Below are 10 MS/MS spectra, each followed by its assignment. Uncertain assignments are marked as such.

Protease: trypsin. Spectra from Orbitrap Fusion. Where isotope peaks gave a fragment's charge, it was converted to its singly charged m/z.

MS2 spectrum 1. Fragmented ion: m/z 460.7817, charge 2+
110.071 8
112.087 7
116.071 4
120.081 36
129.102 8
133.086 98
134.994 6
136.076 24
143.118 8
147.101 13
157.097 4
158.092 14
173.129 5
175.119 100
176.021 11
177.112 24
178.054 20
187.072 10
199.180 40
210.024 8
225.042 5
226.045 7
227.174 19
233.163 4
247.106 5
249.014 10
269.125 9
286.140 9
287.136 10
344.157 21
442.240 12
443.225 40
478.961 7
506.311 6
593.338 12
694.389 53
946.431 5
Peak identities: [(112.087, "Imm-R-NH3"), (120.081, "Imm-F"), (158.092, "y1-NH3"), (175.119, "y1"), (199.180, "a2"), (227.174, "b2"), (506.311, "y4"), (593.338, "y5"), (694.389, "y6")]
Peptide: LLTSAFIR 80%

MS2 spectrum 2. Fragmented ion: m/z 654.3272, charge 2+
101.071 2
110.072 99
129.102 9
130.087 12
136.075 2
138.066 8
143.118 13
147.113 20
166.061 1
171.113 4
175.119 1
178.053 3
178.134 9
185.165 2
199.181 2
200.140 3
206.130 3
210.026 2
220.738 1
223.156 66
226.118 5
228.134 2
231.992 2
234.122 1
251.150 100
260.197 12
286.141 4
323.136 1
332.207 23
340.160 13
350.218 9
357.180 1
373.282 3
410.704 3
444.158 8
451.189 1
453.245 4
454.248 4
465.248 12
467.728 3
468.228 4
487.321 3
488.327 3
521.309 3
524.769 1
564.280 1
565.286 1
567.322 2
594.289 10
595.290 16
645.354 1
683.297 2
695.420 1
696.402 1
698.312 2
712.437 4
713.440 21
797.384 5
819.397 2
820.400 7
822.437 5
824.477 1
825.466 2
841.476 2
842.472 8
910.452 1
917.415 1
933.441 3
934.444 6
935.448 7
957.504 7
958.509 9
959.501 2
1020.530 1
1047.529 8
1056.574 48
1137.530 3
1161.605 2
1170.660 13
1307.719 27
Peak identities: none
Peptide: no reliable match

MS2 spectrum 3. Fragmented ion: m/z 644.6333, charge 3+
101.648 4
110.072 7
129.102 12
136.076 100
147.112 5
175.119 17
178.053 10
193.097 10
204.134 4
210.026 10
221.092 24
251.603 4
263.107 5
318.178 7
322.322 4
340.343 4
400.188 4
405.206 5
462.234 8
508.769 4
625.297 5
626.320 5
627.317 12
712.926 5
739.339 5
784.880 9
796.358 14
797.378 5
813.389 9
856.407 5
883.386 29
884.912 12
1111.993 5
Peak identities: none
Peptide: unassigned

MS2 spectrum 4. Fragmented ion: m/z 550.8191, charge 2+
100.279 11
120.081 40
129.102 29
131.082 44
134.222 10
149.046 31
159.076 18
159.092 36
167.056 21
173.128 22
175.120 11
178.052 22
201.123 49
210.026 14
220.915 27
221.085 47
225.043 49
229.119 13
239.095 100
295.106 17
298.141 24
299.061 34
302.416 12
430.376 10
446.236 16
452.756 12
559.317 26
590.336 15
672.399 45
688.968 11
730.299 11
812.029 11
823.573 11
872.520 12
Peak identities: none
Peptide: no peptide assigned

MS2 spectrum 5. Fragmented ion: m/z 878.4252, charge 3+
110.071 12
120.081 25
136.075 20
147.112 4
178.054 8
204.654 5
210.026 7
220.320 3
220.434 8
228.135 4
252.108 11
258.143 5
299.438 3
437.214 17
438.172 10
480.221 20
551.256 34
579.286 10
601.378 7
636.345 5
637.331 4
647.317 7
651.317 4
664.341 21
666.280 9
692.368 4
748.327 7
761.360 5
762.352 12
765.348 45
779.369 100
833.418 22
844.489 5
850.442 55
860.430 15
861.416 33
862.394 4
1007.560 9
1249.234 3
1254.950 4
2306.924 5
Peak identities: none
Peptide: no reliable match

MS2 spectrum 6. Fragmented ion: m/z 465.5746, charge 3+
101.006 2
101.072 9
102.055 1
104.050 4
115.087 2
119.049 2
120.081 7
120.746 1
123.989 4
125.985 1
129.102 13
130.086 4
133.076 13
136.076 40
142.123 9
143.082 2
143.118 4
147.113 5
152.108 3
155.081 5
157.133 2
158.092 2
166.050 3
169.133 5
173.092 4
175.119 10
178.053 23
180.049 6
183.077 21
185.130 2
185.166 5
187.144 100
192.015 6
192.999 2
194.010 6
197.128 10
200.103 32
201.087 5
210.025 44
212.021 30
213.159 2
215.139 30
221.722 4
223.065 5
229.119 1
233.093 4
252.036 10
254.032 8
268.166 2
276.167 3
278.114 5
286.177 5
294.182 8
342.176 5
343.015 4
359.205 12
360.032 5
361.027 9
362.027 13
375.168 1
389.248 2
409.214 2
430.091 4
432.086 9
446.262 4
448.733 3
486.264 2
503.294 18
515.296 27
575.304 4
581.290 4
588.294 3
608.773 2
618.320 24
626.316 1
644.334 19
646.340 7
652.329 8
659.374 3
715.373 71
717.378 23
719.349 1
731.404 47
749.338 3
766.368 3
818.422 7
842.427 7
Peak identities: none
Peptide: no peptide assigned

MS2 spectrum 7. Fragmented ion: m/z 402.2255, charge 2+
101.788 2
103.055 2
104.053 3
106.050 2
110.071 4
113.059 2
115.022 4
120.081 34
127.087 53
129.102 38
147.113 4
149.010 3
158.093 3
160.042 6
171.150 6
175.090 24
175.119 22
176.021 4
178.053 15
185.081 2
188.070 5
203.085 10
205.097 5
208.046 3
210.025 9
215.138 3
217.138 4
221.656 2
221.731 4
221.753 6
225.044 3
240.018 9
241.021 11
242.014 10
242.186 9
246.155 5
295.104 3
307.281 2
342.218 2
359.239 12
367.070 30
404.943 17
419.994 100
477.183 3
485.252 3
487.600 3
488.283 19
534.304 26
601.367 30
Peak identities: [(104.053, "Imm-M"), (158.093, "y1-NH3"), (175.090, "a2"), (175.119, "y1"), (203.085, "b2"), (246.155, "y2"), (342.218, "y3-NH3"), (359.239, "y3"), (488.283, "y4"), (601.367, "y5")]
Peptide: AMLELAR 90%

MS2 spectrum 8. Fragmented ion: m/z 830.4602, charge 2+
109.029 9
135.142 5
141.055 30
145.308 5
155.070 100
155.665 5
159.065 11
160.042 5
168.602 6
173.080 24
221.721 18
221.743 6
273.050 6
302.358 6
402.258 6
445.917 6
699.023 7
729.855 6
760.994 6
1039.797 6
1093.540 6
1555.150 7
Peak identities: none
Peptide: not identified

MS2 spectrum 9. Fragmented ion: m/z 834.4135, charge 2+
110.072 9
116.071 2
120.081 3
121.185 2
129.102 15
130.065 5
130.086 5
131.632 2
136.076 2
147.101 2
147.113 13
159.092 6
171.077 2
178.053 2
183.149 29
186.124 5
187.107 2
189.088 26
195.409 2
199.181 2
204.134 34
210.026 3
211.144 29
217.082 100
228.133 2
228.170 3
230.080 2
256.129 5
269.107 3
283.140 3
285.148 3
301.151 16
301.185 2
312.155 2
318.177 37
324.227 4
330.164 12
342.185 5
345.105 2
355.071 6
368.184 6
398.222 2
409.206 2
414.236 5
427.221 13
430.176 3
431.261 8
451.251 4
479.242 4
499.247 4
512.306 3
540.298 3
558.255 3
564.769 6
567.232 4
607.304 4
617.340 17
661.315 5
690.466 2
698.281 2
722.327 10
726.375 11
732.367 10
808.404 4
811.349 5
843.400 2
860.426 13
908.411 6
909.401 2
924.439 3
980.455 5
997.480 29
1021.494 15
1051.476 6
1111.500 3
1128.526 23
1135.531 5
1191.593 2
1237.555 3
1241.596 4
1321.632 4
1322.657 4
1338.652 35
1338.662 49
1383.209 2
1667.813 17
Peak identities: none
Peptide: unidentified

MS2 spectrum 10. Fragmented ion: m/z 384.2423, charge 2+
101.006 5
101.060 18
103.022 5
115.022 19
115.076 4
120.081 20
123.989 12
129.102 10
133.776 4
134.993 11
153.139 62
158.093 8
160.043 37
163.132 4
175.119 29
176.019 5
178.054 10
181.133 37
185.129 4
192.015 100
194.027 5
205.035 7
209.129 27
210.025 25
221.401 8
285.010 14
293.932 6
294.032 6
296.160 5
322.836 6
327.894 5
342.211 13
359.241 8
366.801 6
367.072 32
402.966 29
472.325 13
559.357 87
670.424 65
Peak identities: [(158.093, "y1-NH3"), (175.119, "y1"), (296.160, "b3"), (342.211, "y3-NH3"), (359.241, "y3"), (472.325, "y4")]
Peptide: [-17.0265]-QIALALR 10%; [-17.0265]-QLALAIR 10%; [-17.0265]-QLALALR 10%
Mass alone cannot separate the I and L versions.